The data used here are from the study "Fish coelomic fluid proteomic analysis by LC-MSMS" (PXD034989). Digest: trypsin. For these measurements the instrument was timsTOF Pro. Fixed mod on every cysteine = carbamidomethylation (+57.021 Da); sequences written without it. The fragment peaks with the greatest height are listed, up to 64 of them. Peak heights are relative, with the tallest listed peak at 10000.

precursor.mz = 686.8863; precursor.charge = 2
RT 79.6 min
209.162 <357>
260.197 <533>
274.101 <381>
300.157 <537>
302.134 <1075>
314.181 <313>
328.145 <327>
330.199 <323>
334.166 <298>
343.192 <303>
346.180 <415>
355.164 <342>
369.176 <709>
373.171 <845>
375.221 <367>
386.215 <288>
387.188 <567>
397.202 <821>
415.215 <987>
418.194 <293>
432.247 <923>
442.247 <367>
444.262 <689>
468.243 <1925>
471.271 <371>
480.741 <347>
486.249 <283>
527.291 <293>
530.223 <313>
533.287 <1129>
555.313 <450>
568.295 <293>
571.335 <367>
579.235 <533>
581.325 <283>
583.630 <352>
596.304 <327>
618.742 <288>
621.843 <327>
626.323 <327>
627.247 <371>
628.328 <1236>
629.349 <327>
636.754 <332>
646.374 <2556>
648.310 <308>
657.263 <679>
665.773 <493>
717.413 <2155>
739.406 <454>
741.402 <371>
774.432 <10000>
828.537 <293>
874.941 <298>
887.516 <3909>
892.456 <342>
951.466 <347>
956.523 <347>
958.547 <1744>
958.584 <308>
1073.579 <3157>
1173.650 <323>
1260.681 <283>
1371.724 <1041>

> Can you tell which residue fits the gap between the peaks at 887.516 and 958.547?
Between the peaks lies a gap of 71.031, matching alanine (A), for which the residue mass is 71.037.

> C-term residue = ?
Lysine, written K.

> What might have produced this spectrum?
LSVDALGALTGDLK - 0.99

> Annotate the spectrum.
774.432 = y8 | 887.516 = y9 | 1073.579 = y11 | 646.374 = y6 | 717.413 = y7 | 468.243 = b5-H2O | 958.547 = y10 | 533.287 = y5 | 302.134 = internal SVD | 415.215 = b4 | 432.247 = y4 | 373.171 = internal SVDA | 397.202 = b4-H2O | 444.262 = y9²⁺ | 387.188 = internal LTGD | 300.157 = internal DAL | 260.197 = y2 | 274.101 = internal TGD | 471.271 = y10-NH3²⁺ | 375.221 = y3 | 629.349 = y6-NH3 | 486.249 = b5 | 581.325 = b6-H2O

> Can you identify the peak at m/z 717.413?
Peak m/z 717.413 -> y7: the last 7 residues (ALTGDLK), charge 1+.

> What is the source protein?
creatine kinase (LOC113112969, A0A6P6QMU8, Carassius auratus), residues 162 to 175; number of other genes with the same peptide: 5.

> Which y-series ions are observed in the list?
y2, y3, y4, y5, y6, y7, y8, y9, y10 and y11.

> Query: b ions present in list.
b4 and b5.